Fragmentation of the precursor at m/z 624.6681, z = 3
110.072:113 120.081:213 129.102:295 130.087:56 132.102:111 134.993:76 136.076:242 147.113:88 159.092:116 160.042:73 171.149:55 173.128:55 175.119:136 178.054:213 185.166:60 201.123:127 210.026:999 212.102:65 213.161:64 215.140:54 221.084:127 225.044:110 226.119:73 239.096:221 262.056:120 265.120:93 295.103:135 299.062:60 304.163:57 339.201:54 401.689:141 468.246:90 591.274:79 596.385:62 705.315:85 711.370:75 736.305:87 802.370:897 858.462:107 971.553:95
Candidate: YKVPQLEIVPNSAEER
Assignment confidence: very likely, 90%
Mods: none; Formula: C83H134N22O27; Calculated monoisotopic mass: 1870.9789 Da; Error: +1.9 ppm; Matched intensity: 33%; Bond coverage: 7 of 15; Protein match: Alpha-S1-casein (CSN1S1, P02662); Residues: 119-134; Organism: Bos taurus; Neutral mass: 1870.982 Da; Stretches of unproven order: Y1-E7, S12-E14
Interpreted peaks: 802.370 = y7, 136.076 = Imm-Y, 401.689 = y7 2+, 175.119 = y1, 858.462 = b7, 971.553 = b8, 468.246 = int PQLE, 705.315 = y6, 591.274 = y5, 304.163 = y2, 339.201 = int PQL

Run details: Enzyme: trypsin. The mass spectrometer used for acquisition was Orbitrap Fusion. Fragment m/z values are singly charged equivalents where a charge could be assigned, and as recorded otherwise.